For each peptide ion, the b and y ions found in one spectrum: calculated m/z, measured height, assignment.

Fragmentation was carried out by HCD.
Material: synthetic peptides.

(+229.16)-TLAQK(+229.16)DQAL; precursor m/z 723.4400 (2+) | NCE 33
mz 558.335 intens 100 y8^2+; mz 657.893 intens 42 b8^2+
mz 622.374 intens 38 b7^2+; mz 331.218 intens 19 b1
mz 444.302 intens 15 b2; mz 500.831 intens 12 b5^2+
mz 515.339 intens 10 b3; mz 1002.578 intens 10 y7
mz 1115.662 intens 10 y8; mz 643.398 intens 7 b4
mz 803.482 intens 7 y5; mz 931.541 intens 7 y6

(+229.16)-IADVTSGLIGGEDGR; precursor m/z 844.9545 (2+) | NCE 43
mz 232.140 intens 100 y2; mz 529.318 intens 58 b3
mz 343.254 intens 29 b1; mz 873.488 intens 15 b7
mz 175.119 intens 14 y1; mz 414.291 intens 13 b2
mz 347.167 intens 12 y3; mz 1160.591 intens 11 y12
mz 628.387 intens 10 b4; mz 590.253 intens 6 y6
mz 729.434 intens 5 b5; mz 986.572 intens 5 b8
mz 816.466 intens 4 b6; mz 960.474 intens 4 y10
mz 1061.522 intens 4 y11; mz 1346.655 intens 4 y14
mz 533.231 intens 3 y5; mz 703.337 intens 3 y7
mz 1275.618 intens 2 y13; mz 476.210 intens 1 y4
mz 1514.790 intens 1 b14

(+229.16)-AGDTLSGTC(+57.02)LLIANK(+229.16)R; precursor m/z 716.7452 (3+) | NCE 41
mz 473.256 intens 100 b3; mz 717.457 intens 81 y4
mz 574.303 intens 64 b4; mz 687.387 intens 59 b5
mz 175.119 intens 57 y1; mz 774.419 intens 51 b6
mz 830.541 intens 49 y5; mz 943.625 intens 38 y6
mz 932.489 intens 34 b8; mz 1092.519 intens 32 b9
mz 301.207 intens 28 b1; mz 1205.603 intens 28 b10
mz 831.441 intens 27 b7; mz 1461.841 intens 25 y11
mz 659.397 intens 22 y9^2+; mz 1374.809 intens 20 y10
mz 1216.740 intens 13 y8; mz 838.490 intens 11 y13^2+
mz 687.908 intens 10 y10^2+; mz 1056.709 intens 10 y7
mz 1502.809 intens 10 b13; mz 987.558 intens 9 b15^2+
mz 472.316 intens 8 y6^2+; mz 608.873 intens 8 y8^2+
mz 731.424 intens 8 y11^2+; mz 1317.787 intens 8 y9
mz 415.774 intens 7 y5^2+

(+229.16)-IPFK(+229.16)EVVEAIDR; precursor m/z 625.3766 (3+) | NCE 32
mz 766.438 intens 100 y11^2+; mz 343.254 intens 39 b1
mz 850.505 intens 33 b11^2+; mz 175.119 intens 27 y1
mz 700.931 intens 15 b8^2+; mz 736.450 intens 11 b9^2+
mz 474.267 intens 8 y4; mz 537.342 intens 8 b5^2+
mz 586.876 intens 8 b6^2+; mz 636.410 intens 7 b7^2+
mz 587.375 intens 4 b3; mz 702.378 intens 4 y6
mz 792.992 intens 4 b10^2+; mz 472.820 intens 3 b4^2+
mz 801.446 intens 3 y7; mz 603.310 intens 2 y5
mz 644.377 intens 2 y9^2+; mz 930.489 intens 2 y8
mz 717.911 intens 1 y10^2+

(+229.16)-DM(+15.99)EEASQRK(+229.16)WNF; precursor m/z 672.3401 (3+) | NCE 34
mz 633.351 intens 100 y8^2+; mz 345.197 intens 57 b1
mz 697.873 intens 30 y9^2+; mz 762.394 intens 22 y10^2+
mz 554.317 intens 17 y6^2+; mz 823.466 intens 15 y4
mz 621.275 intens 13 b3; mz 750.318 intens 13 b4
mz 166.086 intens 9 y1; mz 597.833 intens 9 y7^2+
mz 280.129 intens 7 y2; mz 492.233 intens 7 b2
mz 821.355 intens 7 b5; mz 490.287 intens 6 y5^2+
mz 835.912 intens 6 y11^2+; mz 466.208 intens 2 y3

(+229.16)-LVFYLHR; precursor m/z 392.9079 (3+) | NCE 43
mz 343.254 intens 100 b1; mz 442.323 intens 54 b2
mz 175.119 intens 42 y1; mz 312.178 intens 23 y2
mz 425.262 intens 18 y3; mz 589.391 intens 7 b3
mz 588.325 intens 6 y4; mz 156.593 intens 5 y2^2+

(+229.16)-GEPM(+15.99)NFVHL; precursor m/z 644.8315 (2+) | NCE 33
mz 269.161 intens 100 y2; mz 1020.502 intens 23 b7
mz 416.234 intens 20 b2; mz 921.434 intens 18 b6
mz 774.365 intens 15 b5; mz 579.284 intens 14 b8^2+
mz 368.229 intens 9 y3; mz 660.322 intens 8 b4
mz 388.692 intens 2 y6^2+; mz 513.287 intens 2 b3
mz 515.298 intens 2 y4; mz 776.376 intens 2 y6
mz 873.429 intens 2 y7; mz 287.192 intens 1 b1

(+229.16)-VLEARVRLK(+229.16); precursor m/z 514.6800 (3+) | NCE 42
mz 376.276 intens 100 y1; mz 486.337 intens 75 y6^2+
mz 571.365 intens 73 b3; mz 489.360 intens 68 y2
mz 329.239 intens 61 b1; mz 442.323 intens 44 b2
mz 607.401 intens 22 y8^2+; mz 642.402 intens 20 b4
mz 399.755 intens 19 b5^2+; mz 372.768 intens 13 y4^2+
mz 527.340 intens 10 b7^2+; mz 798.503 intens 10 b5
mz 744.529 intens 9 y4; mz 645.461 intens 5 y3
mz 450.819 intens 4 y5^2+; mz 550.859 intens 4 y7^2+
mz 323.234 intens 3 y3^2+

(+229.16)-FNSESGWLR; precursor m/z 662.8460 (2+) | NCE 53
mz 175.119 intens 100 y1; mz 377.239 intens 34 b1
mz 491.282 intens 27 b2; mz 707.356 intens 18 b4
mz 578.314 intens 17 b3; mz 288.203 intens 11 y2
mz 794.388 intens 10 b5; mz 618.336 intens 7 y5
mz 851.410 intens 5 b6; mz 531.304 intens 4 y4
mz 474.282 intens 2 y3; mz 834.410 intens 2 y7